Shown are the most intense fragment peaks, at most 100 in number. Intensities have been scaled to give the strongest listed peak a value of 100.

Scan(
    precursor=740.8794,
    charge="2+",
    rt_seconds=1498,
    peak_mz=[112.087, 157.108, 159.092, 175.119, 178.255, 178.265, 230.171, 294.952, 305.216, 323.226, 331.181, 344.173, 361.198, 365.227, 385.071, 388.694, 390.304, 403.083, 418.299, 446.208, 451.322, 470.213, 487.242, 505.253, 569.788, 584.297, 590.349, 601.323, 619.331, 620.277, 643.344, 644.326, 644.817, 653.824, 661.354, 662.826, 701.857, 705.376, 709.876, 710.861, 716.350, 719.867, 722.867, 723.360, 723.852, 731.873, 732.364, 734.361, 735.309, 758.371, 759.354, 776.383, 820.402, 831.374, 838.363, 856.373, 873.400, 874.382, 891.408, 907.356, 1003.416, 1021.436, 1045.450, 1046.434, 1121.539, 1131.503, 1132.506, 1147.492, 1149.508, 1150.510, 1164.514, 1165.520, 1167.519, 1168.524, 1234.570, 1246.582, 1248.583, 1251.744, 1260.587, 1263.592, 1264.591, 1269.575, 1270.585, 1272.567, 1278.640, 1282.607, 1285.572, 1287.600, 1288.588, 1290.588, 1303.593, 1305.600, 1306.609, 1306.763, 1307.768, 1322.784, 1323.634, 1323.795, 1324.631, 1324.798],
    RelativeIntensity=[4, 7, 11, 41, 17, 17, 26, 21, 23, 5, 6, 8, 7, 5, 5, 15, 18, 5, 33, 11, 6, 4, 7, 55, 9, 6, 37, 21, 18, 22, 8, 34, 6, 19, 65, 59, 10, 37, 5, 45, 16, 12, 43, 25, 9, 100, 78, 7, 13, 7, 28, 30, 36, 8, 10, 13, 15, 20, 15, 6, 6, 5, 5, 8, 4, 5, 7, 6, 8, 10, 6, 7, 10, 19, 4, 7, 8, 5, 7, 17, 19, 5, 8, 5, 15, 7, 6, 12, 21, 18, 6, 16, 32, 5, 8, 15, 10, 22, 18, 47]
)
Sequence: (tmtpro)-IGDDDRGSWR 0.99
Modifications: a TMTpro tag on the N-terminus; Chemical formula: C56[13C]7H98N18[15N]2O21; Theoretical neutral mass: 1479.7391 Da; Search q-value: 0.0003; From protein: Eukaryotic translation initiation factor 3 subunit A (Eif3a, P23116); Position in protein: 1001-1010; Stretches of unproven order: G2-D3, G7-S8
Ion assignments: 112.09 (immonium R-17), 157.11 (y1-18), 159.09 (immonium W), 175.12 (y1), 305.22 (whole tag), 331.18 (y5(2+)), 344.17 (y2-17), 361.20 (y2), 388.69 (y6(2+)), 390.30 (a1), 418.30 (b1), 446.21 (y7(2+)), 487.24 (y4-18), 505.25 (y4), 590.35 (b3), 643.34 (y5-18), 644.33 (y5-17), 644.82 (b9-18(2+)), 653.82 (b9(2+)), 661.35 (y5), 705.38 (b4), 731.87 (p-18(2+)), 732.36 (p-17(2+)), 758.37 (y6-18), 759.35 (y6-17), 776.38 (y6), 820.40 (b5), 873.40 (y7-18), 874.38 (y7-17), 891.41 (y7), 1045.45 (y9-18), 1046.43 (y9-17)

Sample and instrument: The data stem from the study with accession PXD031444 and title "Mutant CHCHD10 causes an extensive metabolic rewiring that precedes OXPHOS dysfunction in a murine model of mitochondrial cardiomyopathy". Species: Mus musculus. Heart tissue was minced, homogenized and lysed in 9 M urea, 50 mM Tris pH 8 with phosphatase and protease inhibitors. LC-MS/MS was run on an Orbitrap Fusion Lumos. Experimental condition: material: heart. The sample was digested using trypsin. How were the spectra acquired? On Orbitrap Fusion Lumos, using HCD.